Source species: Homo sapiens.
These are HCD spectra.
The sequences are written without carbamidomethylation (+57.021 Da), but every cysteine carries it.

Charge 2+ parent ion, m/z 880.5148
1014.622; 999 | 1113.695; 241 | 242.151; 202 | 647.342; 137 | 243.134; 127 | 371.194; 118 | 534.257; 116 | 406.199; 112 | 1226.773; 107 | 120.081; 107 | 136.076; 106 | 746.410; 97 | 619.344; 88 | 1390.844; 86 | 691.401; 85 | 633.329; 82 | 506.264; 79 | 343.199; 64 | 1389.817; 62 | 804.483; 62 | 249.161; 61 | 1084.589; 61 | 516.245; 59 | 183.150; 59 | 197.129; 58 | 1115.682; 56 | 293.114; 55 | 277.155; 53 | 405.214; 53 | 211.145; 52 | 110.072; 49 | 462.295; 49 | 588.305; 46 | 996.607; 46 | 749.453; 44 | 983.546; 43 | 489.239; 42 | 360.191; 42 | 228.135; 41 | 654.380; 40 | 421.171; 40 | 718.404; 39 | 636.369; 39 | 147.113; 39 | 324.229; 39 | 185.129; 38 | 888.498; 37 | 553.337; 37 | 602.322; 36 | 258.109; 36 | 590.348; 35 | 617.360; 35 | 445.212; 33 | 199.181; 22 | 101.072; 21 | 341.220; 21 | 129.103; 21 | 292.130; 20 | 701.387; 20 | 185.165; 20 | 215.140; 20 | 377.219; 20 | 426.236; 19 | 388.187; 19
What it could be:
* GALQ(+0.98)YLVPILTQTLTK: confident, 99%
Mass error: +1.1 ppm | Explained intensity: 73%
Explained peaks:
- 101.072: a2
- 129.103: y1-H2O
- 136.076: immonium Y
- 147.113: y1
- 183.150: int(PI-CO)
- 185.129: int(AL)
- 197.129: int(VP)
- 211.145: int(PI)
- 215.140: int(LT)
- 242.151: b3
- 243.134: int(LQ(+0.98))
- 249.161: int(YL-CO)
- 277.155: int(YL)
- 293.114: int(Q(+0.98)Y)
- 324.229: int(PIL)
- 343.199: a4
- 371.194: b4
- 406.199: int(LQ(+0.98)Y)
- 462.295: y4
- 506.264: a5
- 516.245: b5-H2O
- 534.257: b5
- 553.337: int(PILTQ)
- 590.348: y5
- 619.344: a6
- 647.342: b6
- 654.380: int(PILTQT)
- 691.401: y6
- 746.410: b7
- 804.483: y7
- 996.607: y9-H2O
- 1014.622: y9
- 1113.695: y10
- 1226.773: y11